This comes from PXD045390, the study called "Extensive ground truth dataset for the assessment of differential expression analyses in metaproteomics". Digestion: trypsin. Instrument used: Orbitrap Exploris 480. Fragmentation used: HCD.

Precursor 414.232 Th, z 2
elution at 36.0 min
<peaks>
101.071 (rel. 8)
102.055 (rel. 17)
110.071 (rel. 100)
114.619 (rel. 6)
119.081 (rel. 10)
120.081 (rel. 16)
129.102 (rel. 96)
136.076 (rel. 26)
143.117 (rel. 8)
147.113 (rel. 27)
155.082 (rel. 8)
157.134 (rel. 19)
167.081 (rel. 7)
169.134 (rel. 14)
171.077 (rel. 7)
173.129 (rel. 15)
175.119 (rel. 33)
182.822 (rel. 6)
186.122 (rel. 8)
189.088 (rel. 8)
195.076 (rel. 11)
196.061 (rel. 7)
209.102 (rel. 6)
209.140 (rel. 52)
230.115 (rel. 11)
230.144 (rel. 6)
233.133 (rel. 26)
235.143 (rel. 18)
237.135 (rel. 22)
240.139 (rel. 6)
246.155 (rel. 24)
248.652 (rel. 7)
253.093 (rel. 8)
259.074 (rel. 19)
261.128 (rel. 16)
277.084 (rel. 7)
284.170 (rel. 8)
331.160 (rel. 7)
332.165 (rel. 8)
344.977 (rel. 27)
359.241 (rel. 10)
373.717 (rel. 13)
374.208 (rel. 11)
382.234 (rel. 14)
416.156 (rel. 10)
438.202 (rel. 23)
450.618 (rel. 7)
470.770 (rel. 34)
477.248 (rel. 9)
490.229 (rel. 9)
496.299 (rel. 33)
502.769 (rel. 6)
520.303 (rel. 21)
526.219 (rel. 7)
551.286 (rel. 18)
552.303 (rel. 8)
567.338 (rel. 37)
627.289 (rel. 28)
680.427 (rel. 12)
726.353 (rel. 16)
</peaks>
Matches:
1) M[Oxidation]LAHIAR - 99%
Modifications: oxidation on M1
Calculated mass: 826.4483 Da
Matched intensity: 32%
Observed mass: 826.449 Da
Order not fixed by the main ion series: none
Annotated peaks: imm H 110.071; y_1 175.119; a_2 233.133; y_4-NH3++ 240.139; y_2 246.155; y_4++ 248.652; b_2 261.128; y_5++ 284.170; b_3 332.165; y_3 359.241; precursor-CH4SO++ 382.234; y_4 496.299; y_5 567.338; y_6 680.427